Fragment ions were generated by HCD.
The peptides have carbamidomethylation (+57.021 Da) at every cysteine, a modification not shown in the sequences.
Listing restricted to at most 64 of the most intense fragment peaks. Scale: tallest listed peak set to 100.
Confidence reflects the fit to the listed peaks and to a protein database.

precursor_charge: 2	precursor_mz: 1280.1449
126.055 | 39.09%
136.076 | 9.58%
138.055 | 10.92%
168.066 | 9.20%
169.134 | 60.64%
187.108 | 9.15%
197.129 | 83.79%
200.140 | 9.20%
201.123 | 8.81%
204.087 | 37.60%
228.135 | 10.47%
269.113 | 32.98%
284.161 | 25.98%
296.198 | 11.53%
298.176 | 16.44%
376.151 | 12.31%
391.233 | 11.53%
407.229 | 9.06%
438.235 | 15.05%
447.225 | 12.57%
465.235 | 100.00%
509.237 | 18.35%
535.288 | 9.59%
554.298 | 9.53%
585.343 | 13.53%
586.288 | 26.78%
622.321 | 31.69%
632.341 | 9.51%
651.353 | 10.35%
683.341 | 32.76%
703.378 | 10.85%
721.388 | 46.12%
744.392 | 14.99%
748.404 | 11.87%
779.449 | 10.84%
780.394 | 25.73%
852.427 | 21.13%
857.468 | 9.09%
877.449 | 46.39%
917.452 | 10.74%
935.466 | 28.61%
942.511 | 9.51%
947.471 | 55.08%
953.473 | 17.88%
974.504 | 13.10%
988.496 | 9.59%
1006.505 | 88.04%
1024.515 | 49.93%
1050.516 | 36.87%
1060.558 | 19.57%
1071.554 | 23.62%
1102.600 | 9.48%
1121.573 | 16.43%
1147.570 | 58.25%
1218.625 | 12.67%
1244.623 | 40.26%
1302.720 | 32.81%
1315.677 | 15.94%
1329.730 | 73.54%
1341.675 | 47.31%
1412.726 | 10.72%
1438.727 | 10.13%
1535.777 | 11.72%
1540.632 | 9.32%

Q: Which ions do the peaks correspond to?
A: 269.113 -> y2 +SY | 465.235 -> y4 +PV | 1050.516 -> y9 | 1147.570 -> y10 +P | 1244.623 -> y11 +P | 1341.675 -> y12 +P | 1438.727 -> y13 +P | 1535.777 -> y14 +P | 509.237 -> b4 | 622.321 -> b5 +L | 721.388 -> b6 +V | 852.427 -> b7 +M | 953.473 -> b8 +T | 1024.515 -> b9 +A | 1121.573 -> b10 +P | 1218.625 -> b11 +P | 1315.677 -> b12 +P | 1412.726 -> b13 +P | 447.225 -> y4-H2O | 703.378 -> b6-H2O | 935.466 -> b8-H2O | 1006.505 -> b9-H2O | 974.504 -> b18-H2O^2 | 169.134 -> internal-PV-CO | 187.108 -> internal-VS | 197.129 -> internal-PV | 284.161 -> internal-PVS | 391.233 -> internal-PPPV | 554.298 -> internal-PPPVY | 585.343 -> internal-PPPPPV | 586.288 -> internal-PPVYE | 651.353 -> internal-PPPPVY | 683.341 -> internal-PPPVYE | 136.076 -> Imm-Y

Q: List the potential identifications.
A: EELHLVMTAPPPPPPPVYEPVSY (firm)